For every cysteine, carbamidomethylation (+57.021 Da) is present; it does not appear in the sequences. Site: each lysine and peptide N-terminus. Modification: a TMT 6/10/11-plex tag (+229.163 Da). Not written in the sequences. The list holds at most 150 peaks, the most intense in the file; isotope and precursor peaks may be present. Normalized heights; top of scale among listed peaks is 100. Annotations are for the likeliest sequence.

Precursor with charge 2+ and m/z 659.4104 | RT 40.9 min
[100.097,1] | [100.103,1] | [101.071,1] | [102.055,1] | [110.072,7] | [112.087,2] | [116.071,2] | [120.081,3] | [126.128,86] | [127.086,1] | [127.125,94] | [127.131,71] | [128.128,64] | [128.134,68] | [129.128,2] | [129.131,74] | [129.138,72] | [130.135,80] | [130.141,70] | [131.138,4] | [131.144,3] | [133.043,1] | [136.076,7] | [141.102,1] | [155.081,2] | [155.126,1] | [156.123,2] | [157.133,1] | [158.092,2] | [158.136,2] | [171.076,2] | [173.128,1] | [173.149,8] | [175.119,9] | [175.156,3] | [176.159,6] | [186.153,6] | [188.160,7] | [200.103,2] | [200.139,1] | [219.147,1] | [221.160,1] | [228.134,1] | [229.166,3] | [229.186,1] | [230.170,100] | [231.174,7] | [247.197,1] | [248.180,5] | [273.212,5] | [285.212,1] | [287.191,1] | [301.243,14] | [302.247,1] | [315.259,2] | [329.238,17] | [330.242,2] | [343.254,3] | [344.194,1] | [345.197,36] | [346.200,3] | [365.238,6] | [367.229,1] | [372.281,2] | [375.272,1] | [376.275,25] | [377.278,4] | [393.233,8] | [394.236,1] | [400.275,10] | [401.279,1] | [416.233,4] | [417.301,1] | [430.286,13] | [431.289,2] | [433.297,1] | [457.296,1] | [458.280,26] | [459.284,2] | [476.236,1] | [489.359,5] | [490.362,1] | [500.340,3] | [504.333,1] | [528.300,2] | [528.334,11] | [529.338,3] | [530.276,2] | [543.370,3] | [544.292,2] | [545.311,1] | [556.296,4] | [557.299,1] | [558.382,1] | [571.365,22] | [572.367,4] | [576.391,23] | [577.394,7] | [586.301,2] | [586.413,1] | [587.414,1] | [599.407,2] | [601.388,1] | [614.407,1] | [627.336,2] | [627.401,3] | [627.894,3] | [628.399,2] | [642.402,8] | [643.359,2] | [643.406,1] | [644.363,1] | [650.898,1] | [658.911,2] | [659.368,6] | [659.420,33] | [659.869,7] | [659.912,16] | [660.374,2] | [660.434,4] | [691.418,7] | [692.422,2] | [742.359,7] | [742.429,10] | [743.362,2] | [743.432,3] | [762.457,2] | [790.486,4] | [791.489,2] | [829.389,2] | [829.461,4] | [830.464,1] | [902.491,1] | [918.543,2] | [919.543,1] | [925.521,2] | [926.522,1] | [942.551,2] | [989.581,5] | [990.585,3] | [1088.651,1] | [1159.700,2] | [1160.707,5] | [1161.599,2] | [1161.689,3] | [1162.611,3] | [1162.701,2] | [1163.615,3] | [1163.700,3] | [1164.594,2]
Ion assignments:
ion	m/z
immonium Q	101.071
tag reporter	126.128
tag reporter	127.125
tag reporter	127.131
tag reporter	128.128
tag reporter	128.134
tag reporter	129.128
tag reporter	129.131
tag reporter	129.138
tag reporter	130.135
tag reporter	130.141
tag reporter	131.138
tag reporter	131.144
cleaved tag	230.170
cleaved tag isotope	231.174
a1	301.243
a1 isotope	302.247
b1	329.238
b1 isotope	330.242
a2	372.281
y1	376.275
y1 isotope	377.278
b2	400.275
b2 isotope	401.279
y2	489.359
y2 isotope	490.362
a3	500.340
b3	528.334
b3 isotope	529.338
y3-H2O	558.382
y3	576.391
y3 isotope	577.394
a4	599.407
b4	627.401
b4 isotope	628.399
parent-NH3++	650.898
y4	691.418
y4 isotope	692.422
b5	742.429
b5 isotope	743.432
y5	790.486
y5 isotope	791.489
b6	829.461
b6 isotope	830.464
y6	918.543
y6 isotope	919.543
b7-NH3	925.521
b7-NH3 isotope	926.522
b7	942.551
y7	989.581
y7 isotope	990.585
Best match: VAQVDSLK
Confidence: 0.99
PTMs: only the fixed ones; Explained intensity: 72%; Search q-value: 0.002; Precursor neutral mass: 1316.806 Da; Order not shown by the fragments: none

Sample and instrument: The sample was taken from Homo sapiens. Experimental condition: run type: fraction series; material: corneal stroma tissue (surgical lenticule); clinical group: myopia; tmt channels: low myopia (3 pools) and high myopia (3 pools); fraction: fraction 8. Digested with trypsin. Acquisition: HCD on Q Exactive.